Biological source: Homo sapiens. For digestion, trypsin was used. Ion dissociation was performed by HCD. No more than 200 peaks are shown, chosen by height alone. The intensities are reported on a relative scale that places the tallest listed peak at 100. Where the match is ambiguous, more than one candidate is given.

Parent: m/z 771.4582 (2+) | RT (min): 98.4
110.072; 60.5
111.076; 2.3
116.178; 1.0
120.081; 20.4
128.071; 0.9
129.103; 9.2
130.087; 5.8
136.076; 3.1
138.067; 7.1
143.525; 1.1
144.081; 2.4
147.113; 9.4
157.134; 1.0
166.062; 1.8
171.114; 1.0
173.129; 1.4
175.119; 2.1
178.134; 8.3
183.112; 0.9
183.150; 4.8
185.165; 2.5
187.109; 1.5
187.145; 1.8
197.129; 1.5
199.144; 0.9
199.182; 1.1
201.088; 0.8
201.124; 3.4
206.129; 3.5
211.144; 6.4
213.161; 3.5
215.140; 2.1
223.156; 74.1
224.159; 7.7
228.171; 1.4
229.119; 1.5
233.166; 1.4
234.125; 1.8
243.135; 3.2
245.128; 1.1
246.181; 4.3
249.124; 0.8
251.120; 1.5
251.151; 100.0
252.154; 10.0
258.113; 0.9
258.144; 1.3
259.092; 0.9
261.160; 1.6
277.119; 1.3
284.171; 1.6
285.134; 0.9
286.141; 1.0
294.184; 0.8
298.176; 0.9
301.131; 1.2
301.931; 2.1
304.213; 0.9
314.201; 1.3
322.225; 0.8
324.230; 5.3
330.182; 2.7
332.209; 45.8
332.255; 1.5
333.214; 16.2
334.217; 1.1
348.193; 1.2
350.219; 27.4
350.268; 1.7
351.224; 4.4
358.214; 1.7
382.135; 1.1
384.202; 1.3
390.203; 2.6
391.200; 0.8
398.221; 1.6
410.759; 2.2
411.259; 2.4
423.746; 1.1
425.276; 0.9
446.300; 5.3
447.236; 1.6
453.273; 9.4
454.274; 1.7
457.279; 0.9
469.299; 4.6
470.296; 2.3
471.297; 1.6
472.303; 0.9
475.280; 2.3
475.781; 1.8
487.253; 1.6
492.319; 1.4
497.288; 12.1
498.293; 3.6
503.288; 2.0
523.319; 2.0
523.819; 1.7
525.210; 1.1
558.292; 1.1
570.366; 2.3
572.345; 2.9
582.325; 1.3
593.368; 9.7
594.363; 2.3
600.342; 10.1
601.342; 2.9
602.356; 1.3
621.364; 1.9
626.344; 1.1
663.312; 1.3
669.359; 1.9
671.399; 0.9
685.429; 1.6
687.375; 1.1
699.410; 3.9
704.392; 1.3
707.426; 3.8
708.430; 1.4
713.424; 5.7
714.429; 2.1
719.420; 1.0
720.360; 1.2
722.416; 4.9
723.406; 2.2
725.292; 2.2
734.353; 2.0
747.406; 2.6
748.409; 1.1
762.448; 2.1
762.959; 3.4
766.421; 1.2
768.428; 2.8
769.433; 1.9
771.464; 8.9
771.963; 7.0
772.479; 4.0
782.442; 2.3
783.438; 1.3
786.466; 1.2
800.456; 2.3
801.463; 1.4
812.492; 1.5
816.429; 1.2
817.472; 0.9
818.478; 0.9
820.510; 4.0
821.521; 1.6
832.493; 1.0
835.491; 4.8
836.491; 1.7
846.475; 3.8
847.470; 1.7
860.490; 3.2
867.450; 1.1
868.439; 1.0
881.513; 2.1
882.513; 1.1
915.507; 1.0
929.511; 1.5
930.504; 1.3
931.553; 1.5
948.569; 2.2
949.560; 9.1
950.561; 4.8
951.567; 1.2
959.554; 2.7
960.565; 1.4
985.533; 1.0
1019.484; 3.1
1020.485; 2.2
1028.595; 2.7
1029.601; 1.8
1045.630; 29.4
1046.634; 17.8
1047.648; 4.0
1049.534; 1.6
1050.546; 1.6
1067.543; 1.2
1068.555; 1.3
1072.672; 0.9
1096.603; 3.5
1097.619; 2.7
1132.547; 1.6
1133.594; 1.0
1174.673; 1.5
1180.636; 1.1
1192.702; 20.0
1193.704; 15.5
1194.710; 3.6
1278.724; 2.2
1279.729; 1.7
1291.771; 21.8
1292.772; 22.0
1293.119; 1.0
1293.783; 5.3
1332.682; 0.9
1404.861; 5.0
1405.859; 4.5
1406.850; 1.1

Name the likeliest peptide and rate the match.
HLVFPLLEFLSVK
Estimated probability: 99%

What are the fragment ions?
110.072 is imm. H, 111.076 is imm. H 13C, 120.081 is imm. F, 129.103 is y1-H2O, 130.087 is y1-NH3, 147.113 is y1, 173.129 is internal-LS-CO, 183.112 is internal-LS-H2O, 183.150 is internal-PL-CO, 185.165 is internal-LV-CO, 187.109 is internal-SV, 201.124 is internal-LS, 211.144 is internal-PL, 213.161 is internal-LV, 215.140 is internal-LE-CO, 223.156 is a2, 224.159 is a2 13C, 228.171 is y2-H2O, 233.166 is internal-FL-CO, 243.135 is internal-LE, 245.128 is internal-FP, 246.181 is y2, 249.124 is internal-EF-CO, 251.151 is b2, 252.154 is b2 13C, 261.160 is internal-FL, 277.119 is internal-EF, 322.225 is a3, 324.230 is internal-PLL, 330.182 is internal-FLS-H2O, 332.209 is b3-H2O, 333.214 is b3-H2O 13C, 334.217 is b3-H2O 13C2, 348.193 is internal-FLS, 350.219 is b3, 351.224 is b3 13C, 358.214 is internal-FPL, 390.203 is internal-LEF, 410.759 is b7(2+), 411.259 is b7(2+) 13C, 446.300 is y4, 453.273 is internal-PLLE, 454.274 is internal-PLLE 13C, 457.279 is internal-LVFP, 471.297 is internal-FPLL, 472.303 is internal-FPLL 13C, 475.280 is b8(2+), 475.781 is b8(2+) 13C, 497.288 is b4, 498.293 is b4 13C, 503.288 is internal-LLEF, 523.319 is y9(2+), 523.819 is y9(2+) 13C, 593.368 is y5, 600.342 is internal-PLLEF, 601.342 is internal-PLLEF 13C, 704.392 is y6-H2O, 707.426 is b6, 708.430 is b6 13C, 713.424 is internal-PLLEFL, 714.429 is internal-PLLEFL 13C, 722.416 is y6, 762.448 is precursor-H2O(2+), 771.464 is precursor(2+), 771.963 is precursor(2+) 13C, 820.510 is b7, 821.521 is b7 13C, 835.491 is y7, 836.491 is y7 13C, 948.569 is y8, 949.560 is b8, 950.561 is b8 13C, 951.567 is b8 13C2, 1028.595 is y9-NH3, 1029.601 is y9-NH3 13C, 1045.630 is y9, 1046.634 is y9 13C, 1192.702 is y10, 1193.704 is y10 13C, 1194.710 is y10 13C2, 1278.724 is b11-H2O, 1279.729 is b11-H2O 13C, 1291.771 is y11, 1292.772 is y11 13C, 1293.783 is y11 13C2, 1404.861 is y12, 1405.859 is y12 13C, 1406.850 is y12 13C2

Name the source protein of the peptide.
Eukaryotic translation initiation factor 3 subunit E (EIF3E, P60228), residues 17 to 29.

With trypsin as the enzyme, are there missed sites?
Zero missed sites.